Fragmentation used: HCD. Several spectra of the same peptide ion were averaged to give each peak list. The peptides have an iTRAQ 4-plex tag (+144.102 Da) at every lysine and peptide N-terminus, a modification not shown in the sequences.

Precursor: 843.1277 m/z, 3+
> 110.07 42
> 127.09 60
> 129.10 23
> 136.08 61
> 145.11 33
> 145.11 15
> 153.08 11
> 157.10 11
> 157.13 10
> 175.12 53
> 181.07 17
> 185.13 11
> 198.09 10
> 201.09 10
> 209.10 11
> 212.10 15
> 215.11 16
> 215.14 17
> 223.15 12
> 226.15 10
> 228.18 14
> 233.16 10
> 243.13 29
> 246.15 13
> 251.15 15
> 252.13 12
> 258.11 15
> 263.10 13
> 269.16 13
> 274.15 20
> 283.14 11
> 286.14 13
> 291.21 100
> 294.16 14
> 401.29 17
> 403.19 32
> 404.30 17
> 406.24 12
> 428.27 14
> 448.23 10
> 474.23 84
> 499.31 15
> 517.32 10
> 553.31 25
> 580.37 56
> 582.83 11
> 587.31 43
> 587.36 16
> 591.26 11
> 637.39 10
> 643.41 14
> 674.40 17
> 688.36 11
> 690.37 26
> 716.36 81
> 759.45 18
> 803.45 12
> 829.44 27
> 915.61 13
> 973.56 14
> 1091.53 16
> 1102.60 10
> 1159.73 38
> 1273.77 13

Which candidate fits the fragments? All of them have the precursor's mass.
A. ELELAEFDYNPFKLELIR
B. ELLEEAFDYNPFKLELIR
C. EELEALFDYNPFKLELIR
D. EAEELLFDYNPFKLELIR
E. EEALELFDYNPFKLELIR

Choose E, EEALELFDYNPFKLELIR. Ion matches (b and y): 11 for A, 11 for B, 13 for C, 13 for D and 15 for E.

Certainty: 99%
Fragment annotation: Imm-Y 136.08; whole tag 145.11; AL-CO internal 157.13; y1 175.12; AL internal 185.13; EA internal 201.09; NP internal 212.10; LE-CO internal 215.14; LE internal 243.13; a1 246.15; FD internal 263.10; b1 274.15; y3 401.29; b2 403.19; b3 474.23; PFK internal 517.32; y8^2 580.37; b4 587.31; y9^2 637.39; y5 643.41; a5 688.36; b5 716.36; PFKLE internal 759.45; b6 829.44; y6 915.61; b8 1091.53; y8 1159.73; y9 1273.77